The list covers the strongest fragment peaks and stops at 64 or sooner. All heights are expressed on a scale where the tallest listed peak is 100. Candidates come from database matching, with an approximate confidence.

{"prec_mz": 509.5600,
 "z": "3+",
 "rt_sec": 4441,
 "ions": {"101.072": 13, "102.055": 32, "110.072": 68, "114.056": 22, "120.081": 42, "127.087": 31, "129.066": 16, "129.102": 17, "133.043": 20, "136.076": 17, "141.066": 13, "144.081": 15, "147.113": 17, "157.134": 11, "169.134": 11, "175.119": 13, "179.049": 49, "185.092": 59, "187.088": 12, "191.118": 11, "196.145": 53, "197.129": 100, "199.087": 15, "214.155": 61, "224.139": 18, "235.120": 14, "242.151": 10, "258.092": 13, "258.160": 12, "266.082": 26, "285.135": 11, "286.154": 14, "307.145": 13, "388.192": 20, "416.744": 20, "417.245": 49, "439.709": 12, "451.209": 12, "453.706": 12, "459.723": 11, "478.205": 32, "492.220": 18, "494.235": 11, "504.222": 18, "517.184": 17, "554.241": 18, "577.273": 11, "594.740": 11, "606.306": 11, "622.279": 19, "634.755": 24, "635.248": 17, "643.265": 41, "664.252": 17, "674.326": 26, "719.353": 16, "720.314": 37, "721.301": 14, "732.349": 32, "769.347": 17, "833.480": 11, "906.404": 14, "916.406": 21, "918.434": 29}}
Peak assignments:
a1: 101.072
imm(H): 110.072
imm(F): 120.081
imm(C(cam)): 133.043
y1: 179.049
a2: 214.155
b2-H2O: 224.139
b2: 242.151
y2: 266.082
y4: 517.184
y9 2+: 594.740
internal PC[Carbamidomethyl]NHL: 622.279
y10-NH3 2+: 634.755
y10 2+: 643.265
y5: 664.252
internal PC[Carbamidomethyl]NHLF: 769.347
Assignment: QLPC[Carbamidomethyl]NHLFHNSC[Carbamidomethyl]
Confidence in the match: 0.99
Mods: carbamidomethylation on C4 and carbamidomethylation on C12; Precursor mass error: +1.8 ppm; Intensity explained: 31%; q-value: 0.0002; Protein match: E3 ubiquitin-protein ligase RNF126 (RNF126, A0A1D5NZC4); Location: 318-329; Observed mass: 1525.658 Da

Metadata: The sample: organism: Gallus gallus; fraction: high-pH fraction 7. Digest: trypsin. The peptide ions were fragmented by HCD; the mass spectrometer was Q Exactive.